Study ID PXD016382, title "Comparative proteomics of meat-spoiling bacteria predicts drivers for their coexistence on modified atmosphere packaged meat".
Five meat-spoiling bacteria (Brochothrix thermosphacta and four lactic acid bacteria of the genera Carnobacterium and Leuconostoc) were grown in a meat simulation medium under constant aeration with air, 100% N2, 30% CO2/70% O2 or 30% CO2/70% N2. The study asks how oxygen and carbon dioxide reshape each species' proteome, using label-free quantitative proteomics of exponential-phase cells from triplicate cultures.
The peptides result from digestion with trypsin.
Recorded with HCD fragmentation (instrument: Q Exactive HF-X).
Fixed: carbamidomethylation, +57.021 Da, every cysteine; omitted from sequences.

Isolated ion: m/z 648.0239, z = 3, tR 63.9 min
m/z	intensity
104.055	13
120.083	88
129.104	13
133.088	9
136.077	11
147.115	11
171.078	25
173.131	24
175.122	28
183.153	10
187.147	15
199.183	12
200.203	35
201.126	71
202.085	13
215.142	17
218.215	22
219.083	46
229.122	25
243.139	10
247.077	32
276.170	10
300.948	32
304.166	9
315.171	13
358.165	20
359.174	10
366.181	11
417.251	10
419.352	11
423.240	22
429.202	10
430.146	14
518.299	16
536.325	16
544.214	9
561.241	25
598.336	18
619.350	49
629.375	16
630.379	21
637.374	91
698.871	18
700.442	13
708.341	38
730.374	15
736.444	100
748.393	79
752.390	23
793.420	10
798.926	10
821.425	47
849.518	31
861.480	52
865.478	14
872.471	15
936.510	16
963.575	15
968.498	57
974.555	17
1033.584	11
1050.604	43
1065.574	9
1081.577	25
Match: DLHLNDIFLIETTIER (prob. 0.99)
Molecular formula: C87H140N22O28
Share of listed intensity explained: 37%
Bond coverage: 12 of 15
From protein: Transglutaminase family protein (RAK27_00225, A0AAW9JTR6)
Taxon: Carnobacterium maltaromaticum
Measured neutral mass: 1941.050 Da
Identified fragments:
ion	m/z
immonium F	120.083
y1	175.122
a2	201.126
b2	229.122
y2	304.166
b3	366.181
y3	417.251
y4	518.299
y5	619.350
b6	708.341
y6	748.393
b7	821.425
y7	861.480
b8	968.498
b9	1081.577